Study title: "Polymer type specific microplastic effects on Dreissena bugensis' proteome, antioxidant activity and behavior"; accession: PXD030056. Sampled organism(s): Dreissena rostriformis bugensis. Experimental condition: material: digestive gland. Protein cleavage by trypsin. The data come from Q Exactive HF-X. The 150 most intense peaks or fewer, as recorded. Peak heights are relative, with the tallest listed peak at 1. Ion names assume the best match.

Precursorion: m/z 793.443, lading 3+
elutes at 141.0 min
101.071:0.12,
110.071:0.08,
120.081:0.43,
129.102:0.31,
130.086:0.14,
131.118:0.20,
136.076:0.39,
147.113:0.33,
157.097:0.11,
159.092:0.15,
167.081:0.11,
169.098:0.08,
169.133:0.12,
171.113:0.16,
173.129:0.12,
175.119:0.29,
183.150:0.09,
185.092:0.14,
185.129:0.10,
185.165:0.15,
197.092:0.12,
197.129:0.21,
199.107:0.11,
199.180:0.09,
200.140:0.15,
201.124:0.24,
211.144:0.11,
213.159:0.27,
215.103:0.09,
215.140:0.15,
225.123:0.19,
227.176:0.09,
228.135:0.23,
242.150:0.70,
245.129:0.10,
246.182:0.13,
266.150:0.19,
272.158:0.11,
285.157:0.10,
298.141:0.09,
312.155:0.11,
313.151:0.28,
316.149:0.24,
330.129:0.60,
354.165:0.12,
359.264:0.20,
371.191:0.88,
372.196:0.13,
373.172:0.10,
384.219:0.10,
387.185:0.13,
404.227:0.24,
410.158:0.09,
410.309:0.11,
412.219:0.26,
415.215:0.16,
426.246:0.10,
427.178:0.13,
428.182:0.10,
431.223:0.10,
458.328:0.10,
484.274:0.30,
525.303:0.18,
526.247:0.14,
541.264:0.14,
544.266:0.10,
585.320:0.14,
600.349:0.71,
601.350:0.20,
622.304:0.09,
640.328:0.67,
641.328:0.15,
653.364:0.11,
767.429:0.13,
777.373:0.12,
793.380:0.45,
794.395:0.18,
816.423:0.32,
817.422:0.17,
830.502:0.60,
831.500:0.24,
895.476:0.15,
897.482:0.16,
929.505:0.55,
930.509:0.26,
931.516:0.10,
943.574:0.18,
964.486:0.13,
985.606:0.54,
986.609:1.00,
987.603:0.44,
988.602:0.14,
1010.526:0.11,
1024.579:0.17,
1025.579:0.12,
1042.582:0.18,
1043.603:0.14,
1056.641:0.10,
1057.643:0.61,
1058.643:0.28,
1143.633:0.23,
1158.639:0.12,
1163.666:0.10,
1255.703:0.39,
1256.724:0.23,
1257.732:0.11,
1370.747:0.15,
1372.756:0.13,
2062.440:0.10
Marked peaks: 147.113 is y1 +K, 246.182 is y2 +V, 359.264 is y3 +I, 458.328 is y4 +V, 830.502 is y8, 943.574 is y9 +I, 1057.643 is y10 +N, 1255.703 is y12 +PT, 1370.747 is y13 +D, 242.150 is b2 +LQ, 371.191 is b3 +E, 484.274 is b4 +L, 767.429 is b7 +PSV, 895.476 is b8 +Q, 129.102 is y1-H2O, 130.086 is y1-NH3, 225.123 is b2-NH3, 354.165 is b3-NH3, 285.157 is int NIG, 298.141 is int SEV-H2O, 313.151 is int PTN, 316.149 is int SEV, 373.172 is int GSEV, 387.185 is int IGSE, 412.219 is int PSVQ, 415.215 is int SEVV, 525.303 is int PSVQL, 640.328 is int PSVQLD, 101.071 is Imm-Q, 372.196 is b3 iso1, 641.328 is int PSVQLD iso1, 831.500 is y8 iso1, 1058.643 is y10 iso1
Putative peptide: LQELPSVQLDPTNIGSEVVIVK, 99%
Modifications: none
Bonds covered: 14 of 21
Neutral mass: 2377.307 Da
Order not shown by the fragments: L1-Q2, P5-V7, P11-T12, G15-V18